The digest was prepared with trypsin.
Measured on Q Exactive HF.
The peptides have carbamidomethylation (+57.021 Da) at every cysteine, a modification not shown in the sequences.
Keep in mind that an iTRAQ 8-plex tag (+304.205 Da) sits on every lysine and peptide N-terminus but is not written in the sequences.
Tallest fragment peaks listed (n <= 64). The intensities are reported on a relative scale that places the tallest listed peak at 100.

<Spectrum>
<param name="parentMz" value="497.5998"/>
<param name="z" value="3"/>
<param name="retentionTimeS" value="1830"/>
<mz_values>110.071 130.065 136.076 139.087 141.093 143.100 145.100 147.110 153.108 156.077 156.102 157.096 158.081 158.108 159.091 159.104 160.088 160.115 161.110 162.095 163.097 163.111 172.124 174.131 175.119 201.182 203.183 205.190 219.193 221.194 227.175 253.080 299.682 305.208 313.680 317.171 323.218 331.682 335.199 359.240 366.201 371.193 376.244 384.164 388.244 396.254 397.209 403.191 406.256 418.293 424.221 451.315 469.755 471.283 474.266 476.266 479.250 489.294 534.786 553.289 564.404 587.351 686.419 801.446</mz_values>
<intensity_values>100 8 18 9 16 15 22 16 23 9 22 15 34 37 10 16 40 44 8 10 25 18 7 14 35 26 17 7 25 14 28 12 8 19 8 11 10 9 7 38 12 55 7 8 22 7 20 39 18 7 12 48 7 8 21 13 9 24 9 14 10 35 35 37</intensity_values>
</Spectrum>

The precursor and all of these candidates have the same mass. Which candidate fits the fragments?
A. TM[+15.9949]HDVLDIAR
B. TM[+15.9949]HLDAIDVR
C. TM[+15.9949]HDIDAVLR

A, sequence TM[+15.9949]HDVLDIAR.

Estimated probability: 99%
Explained peaks: 110.071: imm(H), 175.119: y_1, 335.199: y_6-NH3++, 359.240: y_3, 403.191: b_4++, 406.256: b_1, 469.755: y_8++, 474.266: y_4, 476.266: parent-CH4SO+++, 489.294: b_2-CH4SO, 553.289: b_2, 587.351: y_5, 686.419: y_6, 801.446: y_7